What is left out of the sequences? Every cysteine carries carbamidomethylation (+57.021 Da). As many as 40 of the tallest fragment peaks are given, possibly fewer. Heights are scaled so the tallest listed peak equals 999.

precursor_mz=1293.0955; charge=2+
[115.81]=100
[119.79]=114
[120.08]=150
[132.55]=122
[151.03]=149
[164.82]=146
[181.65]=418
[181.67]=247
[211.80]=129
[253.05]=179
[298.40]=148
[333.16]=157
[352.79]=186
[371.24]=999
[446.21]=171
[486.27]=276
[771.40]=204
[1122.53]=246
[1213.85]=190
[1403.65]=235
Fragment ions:
- 371.24: y3+ +PVR
- 486.27: y4+ +D
- 771.40: y7+ +GLD
- 333.16: b3+ +NAF
- 120.08: immonium F
Sequences that fit: {"NAFGSQVDSFEGDIEFAGLDDPVR": "toss-up"}
Precursor neutral mass: 2584.176 Da

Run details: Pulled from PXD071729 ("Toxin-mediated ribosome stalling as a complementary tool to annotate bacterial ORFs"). The sample is from Mycobacterium tuberculosis H37Rv. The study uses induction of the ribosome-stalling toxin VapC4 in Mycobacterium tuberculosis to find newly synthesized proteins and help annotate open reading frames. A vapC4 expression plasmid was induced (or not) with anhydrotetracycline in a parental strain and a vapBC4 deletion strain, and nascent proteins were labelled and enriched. The digest was prepared with trypsin. What were the spectra measured on? Orbitrap Eclipse.